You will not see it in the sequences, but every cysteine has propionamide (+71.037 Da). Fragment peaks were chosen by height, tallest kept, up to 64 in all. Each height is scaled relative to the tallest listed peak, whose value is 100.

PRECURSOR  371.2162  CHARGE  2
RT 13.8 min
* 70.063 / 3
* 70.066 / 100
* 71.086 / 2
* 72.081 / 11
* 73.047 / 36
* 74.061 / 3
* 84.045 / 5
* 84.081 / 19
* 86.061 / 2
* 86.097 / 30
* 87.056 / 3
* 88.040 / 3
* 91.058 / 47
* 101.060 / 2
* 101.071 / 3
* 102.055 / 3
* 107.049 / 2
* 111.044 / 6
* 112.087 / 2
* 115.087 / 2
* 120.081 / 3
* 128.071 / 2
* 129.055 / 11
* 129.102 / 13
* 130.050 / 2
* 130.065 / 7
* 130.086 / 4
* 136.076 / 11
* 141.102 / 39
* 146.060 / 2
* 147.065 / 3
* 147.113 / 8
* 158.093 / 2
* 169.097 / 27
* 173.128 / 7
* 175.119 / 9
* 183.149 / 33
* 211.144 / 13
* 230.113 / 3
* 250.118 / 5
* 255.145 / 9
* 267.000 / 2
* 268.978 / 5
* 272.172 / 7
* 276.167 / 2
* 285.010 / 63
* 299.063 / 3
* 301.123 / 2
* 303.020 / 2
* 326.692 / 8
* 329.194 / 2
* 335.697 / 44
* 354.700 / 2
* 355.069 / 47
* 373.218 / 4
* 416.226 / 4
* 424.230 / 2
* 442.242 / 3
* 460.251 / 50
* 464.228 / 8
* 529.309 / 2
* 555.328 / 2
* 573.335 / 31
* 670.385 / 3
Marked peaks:
ion	m/z
y1 +R	175.119
y2 +P	272.172
y3 +T	373.218
y4 +S	460.251
y5 +L	573.335
y6 +P	670.385
y6²⁺	335.697
b2 +AP	169.097
y1-NH3	158.093
y2-NH3	255.145
y4-H2O	442.242
y5-H2O	555.328
y6-H2O²⁺	326.692
a2	141.102
PL-CO internal	183.149
PL internal	211.144
immonium P	70.066
immonium T	74.061
immonium L/I	86.097
immonium R-NH3	112.087
Sequence: APLSTPR
Estimated confidence: confident
Elemental formula: C32H56N10O10
Matched intensity: 53%
Bonds covered: 6 of 6
From protein: NAD-dependent protein deacetylase sirtuin-2 (SIRT2, Q8IXJ6)
Taxon: Homo sapiens
Precursor neutral mass: 740.418 Da
Stretches of unproven order: none

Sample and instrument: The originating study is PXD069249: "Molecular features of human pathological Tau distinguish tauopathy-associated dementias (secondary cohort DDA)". Source species: Homo sapiens. Digested with trypsin. MS2 spectra: HCD, acquired on Q Exactive HF.